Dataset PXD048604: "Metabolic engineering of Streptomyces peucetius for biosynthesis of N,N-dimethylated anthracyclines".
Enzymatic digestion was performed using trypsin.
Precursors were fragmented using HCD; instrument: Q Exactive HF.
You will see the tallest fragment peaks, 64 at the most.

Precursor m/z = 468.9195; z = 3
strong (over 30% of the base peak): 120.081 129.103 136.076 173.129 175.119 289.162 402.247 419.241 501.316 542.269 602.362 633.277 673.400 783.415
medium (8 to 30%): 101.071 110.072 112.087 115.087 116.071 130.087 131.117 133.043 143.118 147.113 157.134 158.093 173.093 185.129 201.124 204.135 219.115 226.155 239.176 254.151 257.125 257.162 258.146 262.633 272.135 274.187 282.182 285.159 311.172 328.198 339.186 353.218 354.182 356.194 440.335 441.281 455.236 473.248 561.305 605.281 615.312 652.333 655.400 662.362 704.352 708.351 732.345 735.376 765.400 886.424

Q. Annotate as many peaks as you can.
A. 175.119: y1 | 289.162: y3 | 402.247: y4 | 501.316: y5 | 602.362: y6 | 673.400: y7 | 473.248: b5 | 633.277: b6 | 732.345: b7 | 158.093: y1-NH3 | 272.135: y3-NH3 | 328.198: y7-H2O(2+) | 455.236: b5-H2O | 886.424: b9-H2O | 605.281: a6 | 704.352: a7 | 112.087: Imm-R-NH3 | 133.043: Imm-C(cam)

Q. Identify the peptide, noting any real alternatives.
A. RGASTC(+57.02)VATVLGGR
Match probability: 95%
Could also be: none close

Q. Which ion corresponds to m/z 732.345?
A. Peak at m/z 732.345, assigned b7: the first 7 residues (RGASTCV), charge 1+.

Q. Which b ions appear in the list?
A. b5, b6 and b7.

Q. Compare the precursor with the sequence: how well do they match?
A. The calculated m/z equals 468.9174; accordingly, the error equals +4.5 ppm.